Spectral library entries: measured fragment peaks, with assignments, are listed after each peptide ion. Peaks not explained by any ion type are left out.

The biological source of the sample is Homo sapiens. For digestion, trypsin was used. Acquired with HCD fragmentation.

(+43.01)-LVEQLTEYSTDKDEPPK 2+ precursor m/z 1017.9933
101.071 [0.146] "Q immonium"
129.102 [0.671] "a1+"
136.076 [0.216] "Y immonium"
147.113 [0.170] "y1+"
157.097 [0.560] "b1+"
229.118 [0.245] "internal VE"
240.097 [0.288] "internal EQ-H2O"
244.166 [0.449] "y2+"
256.165 [0.507] "b2+"
258.108 [0.324] "internal EQ"
341.218 [1.000] "y3+"
342.130 [0.344] "internal DEP"
357.176 [0.329] "internal VEQ"
385.208 [0.283] "b3+"
452.248 [0.114] "y4-H2O+"
470.261 [0.183] "y4+"
513.264 [0.084] "b4+"
713.384 [0.141] "y6+"
1409.633 [0.107] "y12+"
Confidence in the match: confident

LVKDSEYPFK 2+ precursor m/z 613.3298
129.103 [0.838] "y1-H2O+"
130.087 [0.139] "y1-NH3+"
136.077 [0.056] "Y immonium"
147.114 [0.252] "y1+"
185.166 [0.703] "a2+"
213.160 [0.066] "b2+"
244.131 [0.124] "internal KD"
245.132 [0.363] "internal PF"
294.183 [0.189] "y2+"
373.225 [0.037] "y3-H2O+"
391.236 [0.942] "y3+"
456.285 [0.049] "b4+"
498.739 [0.177] "y8-NH3++"
507.254 [0.468] "y8++"
536.292 [0.048] "y4-H2O+"
554.301 [0.354] "y4+"
770.373 [0.512] "y6+"
835.429 [0.107] "b7+"
885.403 [1.000] "y7+"
1013.498 [0.645] "y8+"
Confidence in the match: confident